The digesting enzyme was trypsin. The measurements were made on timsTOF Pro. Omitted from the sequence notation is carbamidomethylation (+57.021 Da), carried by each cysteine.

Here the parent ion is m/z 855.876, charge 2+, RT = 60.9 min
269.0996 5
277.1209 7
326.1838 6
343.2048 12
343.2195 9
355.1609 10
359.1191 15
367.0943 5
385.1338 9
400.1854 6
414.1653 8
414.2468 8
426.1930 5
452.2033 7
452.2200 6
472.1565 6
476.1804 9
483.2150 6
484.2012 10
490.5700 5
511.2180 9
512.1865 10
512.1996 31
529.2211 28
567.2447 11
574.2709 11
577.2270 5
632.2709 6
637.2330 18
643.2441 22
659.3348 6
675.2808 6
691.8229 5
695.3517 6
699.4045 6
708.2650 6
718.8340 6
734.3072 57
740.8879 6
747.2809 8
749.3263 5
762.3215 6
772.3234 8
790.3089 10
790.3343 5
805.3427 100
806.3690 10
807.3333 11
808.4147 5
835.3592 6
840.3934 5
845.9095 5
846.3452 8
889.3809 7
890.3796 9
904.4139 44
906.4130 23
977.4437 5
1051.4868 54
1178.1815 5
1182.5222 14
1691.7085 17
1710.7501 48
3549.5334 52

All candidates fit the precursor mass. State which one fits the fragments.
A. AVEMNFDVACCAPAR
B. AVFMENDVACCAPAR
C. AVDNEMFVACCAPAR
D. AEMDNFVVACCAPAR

Answer: C
The b and y ions that match come to 9 for A, 10 for B, 13 for C and 10 for D.

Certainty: confident, 99%
Ion assignments: 343.2048 is y3 | 414.2468 is y4 | 574.2709 is y5 | 734.3072 is y6 | 805.3427 is y7 | 904.4139 is y8 | 1051.4868 is y9 | 1182.5222 is y10 | 400.1854 is b4 | 529.2211 is b5 | 807.3333 is b7 | 906.4130 is b8 | 977.4437 is b9 | 326.1838 is y3-NH3 | 762.3215 is y13-NH3(2+) | 511.2180 is b5-H2O | 512.1996 is b5-NH3 | 643.2441 is b6-NH3 | 790.3089 is b7-NH3 | 889.3809 is b8-NH3 | 1710.7501 is prec | 359.1191 is internal-DNE